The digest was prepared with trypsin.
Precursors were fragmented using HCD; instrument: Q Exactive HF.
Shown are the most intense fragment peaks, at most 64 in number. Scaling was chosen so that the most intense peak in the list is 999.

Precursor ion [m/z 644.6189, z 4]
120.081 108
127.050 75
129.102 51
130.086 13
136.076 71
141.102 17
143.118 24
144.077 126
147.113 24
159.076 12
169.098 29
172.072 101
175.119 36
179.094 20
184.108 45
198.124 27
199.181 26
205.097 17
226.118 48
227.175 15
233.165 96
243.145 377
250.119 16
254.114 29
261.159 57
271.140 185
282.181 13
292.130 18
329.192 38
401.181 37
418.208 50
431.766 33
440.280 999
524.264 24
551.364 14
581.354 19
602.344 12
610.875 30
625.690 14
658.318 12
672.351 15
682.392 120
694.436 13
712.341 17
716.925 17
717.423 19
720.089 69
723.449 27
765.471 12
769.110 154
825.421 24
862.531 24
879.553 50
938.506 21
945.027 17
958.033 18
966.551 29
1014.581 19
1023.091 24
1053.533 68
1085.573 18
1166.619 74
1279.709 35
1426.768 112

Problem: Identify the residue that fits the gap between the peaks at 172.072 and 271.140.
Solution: Gap: 99.068 | Match: valine (V) | Residue mass: 99.068

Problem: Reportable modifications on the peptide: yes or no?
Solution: Yes. Mods: carbamidomethylation on the N-terminus.

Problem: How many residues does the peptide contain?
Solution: The peptide is 23 residues long.

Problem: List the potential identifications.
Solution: [Carbamidomethyl]-NVFIIGATNRPDIIDPAILRPGR
Estimated confidence: 85%

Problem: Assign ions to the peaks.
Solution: 175.119 -> y(1) +R, 329.192 -> y(3) +PG, 879.553 -> y(8), 440.280 -> y(8)++, 610.875 -> y(11)++ +IID, 625.690 -> y(17)+++, 966.551 -> y(18)++ +G, 1023.091 -> y(19)++ +I, 682.392 -> y(19)+++, 720.089 -> y(20)+++ +I, 769.110 -> y(21)+++ +F, 172.072 -> b(1) +[Carbamidomethyl]-N, 271.140 -> b(2) +V, 418.208 -> b(3) +F, 581.354 -> y(5)-NH3, 694.436 -> y(6)-NH3, 765.471 -> y(7)-NH3, 862.531 -> y(8)-NH3, 431.766 -> y(8)-NH3++, 958.033 -> y(18)-NH3++, 1014.581 -> y(19)-NH3++, 254.114 -> b(2)-NH3, 401.181 -> b(3)-NH3, 144.077 -> a(1), 243.145 -> a(2), 141.102 -> int PA-CO, 169.098 -> int PA, 199.181 -> int II-CO, 227.175 -> int II, 233.165 -> int FI-CO, 261.159 -> int FI, 282.181 -> int PAI, 551.364 -> int PAILR, 120.081 -> Imm-F

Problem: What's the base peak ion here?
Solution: m/z 440.280 corresponds to y(8)++, i.e. the last 8 residues (PAILRPGR), charge 2+.

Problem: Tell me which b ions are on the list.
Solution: b1, b2 and b3.